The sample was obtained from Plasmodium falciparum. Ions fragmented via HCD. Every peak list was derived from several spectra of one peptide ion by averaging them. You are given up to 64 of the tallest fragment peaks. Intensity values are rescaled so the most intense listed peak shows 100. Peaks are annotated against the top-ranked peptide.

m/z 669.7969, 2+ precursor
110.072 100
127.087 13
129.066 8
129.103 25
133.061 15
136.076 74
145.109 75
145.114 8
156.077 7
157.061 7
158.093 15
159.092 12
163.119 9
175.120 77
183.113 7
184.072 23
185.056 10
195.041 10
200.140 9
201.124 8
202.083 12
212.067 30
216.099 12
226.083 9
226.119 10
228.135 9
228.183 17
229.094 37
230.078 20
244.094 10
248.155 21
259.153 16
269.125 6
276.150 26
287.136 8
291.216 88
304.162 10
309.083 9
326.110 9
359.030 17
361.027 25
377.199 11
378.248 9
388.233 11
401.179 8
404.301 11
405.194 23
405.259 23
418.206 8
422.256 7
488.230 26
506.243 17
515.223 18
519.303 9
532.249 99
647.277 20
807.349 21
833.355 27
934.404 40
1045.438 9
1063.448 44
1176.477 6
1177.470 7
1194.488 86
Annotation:
145.109	tag ion
158.093	y1-17
159.092	W immonium
175.120	y1
248.155	a1
276.150	b1
287.136	y2-17
304.162	y2
377.199	a2
401.179	y3-17
405.194	b2
418.206	y3
488.230	b3-18
506.243	b3
515.223	y4-17
532.249	y4
647.277	y5
807.349	b5
833.355	y6
934.404	y7
1045.438	y8-18
1063.448	y8
Sequences that fit:
1) (itraq4)-METWDNNER: secure
Elemental formula: C52[13C]3H83N16[15N]O20S
Bonds covered: 8 of 8
Order taken from the database: none